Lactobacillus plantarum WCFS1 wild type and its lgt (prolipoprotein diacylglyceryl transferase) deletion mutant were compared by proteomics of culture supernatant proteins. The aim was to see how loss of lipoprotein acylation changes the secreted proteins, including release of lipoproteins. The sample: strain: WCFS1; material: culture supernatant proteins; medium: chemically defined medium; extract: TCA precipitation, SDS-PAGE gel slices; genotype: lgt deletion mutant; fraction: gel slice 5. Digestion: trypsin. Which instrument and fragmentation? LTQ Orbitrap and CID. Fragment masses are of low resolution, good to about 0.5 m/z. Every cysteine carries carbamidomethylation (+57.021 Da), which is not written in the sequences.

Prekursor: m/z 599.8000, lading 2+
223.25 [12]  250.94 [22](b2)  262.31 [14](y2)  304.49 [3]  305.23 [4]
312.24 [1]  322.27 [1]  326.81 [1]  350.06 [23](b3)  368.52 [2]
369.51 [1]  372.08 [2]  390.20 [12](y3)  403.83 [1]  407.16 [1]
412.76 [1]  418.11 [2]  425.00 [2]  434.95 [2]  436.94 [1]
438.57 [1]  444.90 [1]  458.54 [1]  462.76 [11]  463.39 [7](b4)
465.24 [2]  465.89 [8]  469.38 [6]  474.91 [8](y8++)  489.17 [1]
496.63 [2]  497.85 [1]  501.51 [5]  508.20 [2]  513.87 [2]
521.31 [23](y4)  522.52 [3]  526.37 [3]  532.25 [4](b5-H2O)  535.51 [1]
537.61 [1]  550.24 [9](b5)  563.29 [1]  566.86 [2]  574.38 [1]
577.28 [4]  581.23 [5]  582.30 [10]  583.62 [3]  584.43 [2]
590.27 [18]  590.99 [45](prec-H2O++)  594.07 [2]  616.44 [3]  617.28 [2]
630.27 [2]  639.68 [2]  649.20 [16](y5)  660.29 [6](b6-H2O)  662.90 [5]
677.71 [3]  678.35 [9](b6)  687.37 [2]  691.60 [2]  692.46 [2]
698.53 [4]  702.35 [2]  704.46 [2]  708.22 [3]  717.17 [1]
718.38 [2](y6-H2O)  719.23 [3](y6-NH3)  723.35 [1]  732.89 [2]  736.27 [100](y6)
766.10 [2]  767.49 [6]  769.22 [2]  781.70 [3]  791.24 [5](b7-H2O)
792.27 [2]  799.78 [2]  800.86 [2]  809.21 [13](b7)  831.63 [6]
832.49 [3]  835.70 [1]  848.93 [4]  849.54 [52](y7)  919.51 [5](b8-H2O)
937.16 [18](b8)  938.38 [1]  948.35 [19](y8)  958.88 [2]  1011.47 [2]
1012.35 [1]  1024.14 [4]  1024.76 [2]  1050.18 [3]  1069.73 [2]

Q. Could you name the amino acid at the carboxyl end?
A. Arginine (R).

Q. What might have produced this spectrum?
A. SYVLSQMQSR
Confidence: secure

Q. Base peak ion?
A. Peak m/z 736.27 -> y6: the last 6 residues (SQMQSR), charge 1+.

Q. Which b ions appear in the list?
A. b2, b3, b4, b5, b6, b7 and b8.

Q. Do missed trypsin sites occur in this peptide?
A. Zero missed sites.

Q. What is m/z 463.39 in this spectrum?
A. The annotation at m/z 463.39 is b4, which stands for the first 4 residues (SYVL), charge 1+.